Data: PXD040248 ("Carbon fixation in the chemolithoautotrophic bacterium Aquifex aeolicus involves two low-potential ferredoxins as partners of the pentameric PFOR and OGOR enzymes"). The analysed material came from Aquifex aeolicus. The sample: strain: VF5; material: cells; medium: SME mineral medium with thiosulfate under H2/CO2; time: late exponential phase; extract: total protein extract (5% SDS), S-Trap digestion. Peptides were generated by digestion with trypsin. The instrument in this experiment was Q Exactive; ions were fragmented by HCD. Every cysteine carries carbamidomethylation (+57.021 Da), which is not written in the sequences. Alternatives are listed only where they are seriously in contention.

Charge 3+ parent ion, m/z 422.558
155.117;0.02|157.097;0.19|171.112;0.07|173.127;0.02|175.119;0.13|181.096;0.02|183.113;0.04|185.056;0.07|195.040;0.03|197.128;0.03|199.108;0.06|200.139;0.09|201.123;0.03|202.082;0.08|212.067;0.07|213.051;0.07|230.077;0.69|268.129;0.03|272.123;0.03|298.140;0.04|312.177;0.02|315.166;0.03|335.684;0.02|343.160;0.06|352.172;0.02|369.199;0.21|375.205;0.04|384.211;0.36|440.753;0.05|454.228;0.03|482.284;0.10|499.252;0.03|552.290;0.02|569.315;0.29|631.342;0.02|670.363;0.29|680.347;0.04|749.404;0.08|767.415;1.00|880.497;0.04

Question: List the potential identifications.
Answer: GVDNLPTSIGHR
Conf.: 99%

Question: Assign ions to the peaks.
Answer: {"767.415": "y7", "230.077": "int. DN", "384.211": "y7++", "670.363": "y6", "569.315": "y5", "369.199": "y3", "157.097": "b2", "175.119": "y1", "482.284": "y4", "202.082": "int. DN-CO", "749.404": "y7-H2O", "171.112": "int. IG", "199.108": "int. PT", "343.160": "int. DNL", "440.753": "y8++", "375.205": "y7-H2O++", "880.497": "y8", "183.113": "int. SI-H2O", "201.123": "int. SI", "499.252": "b5", "272.123": "b3", "181.096": "int. PT-H2O", "312.177": "y2", "335.684": "y6++", "352.172": "y3-NH3", "173.127": "int. SI-CO", "552.290": "y5-NH3"}

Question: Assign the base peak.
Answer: The ion at m/z 767.415 is y7, corresponding to the last 7 residues (PTSIGHR), charge 1+.

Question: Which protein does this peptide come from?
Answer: Cytochrome c peroxidase (cpx, O66533), residues 83 to 94.

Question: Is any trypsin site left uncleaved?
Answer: No missed cleavages.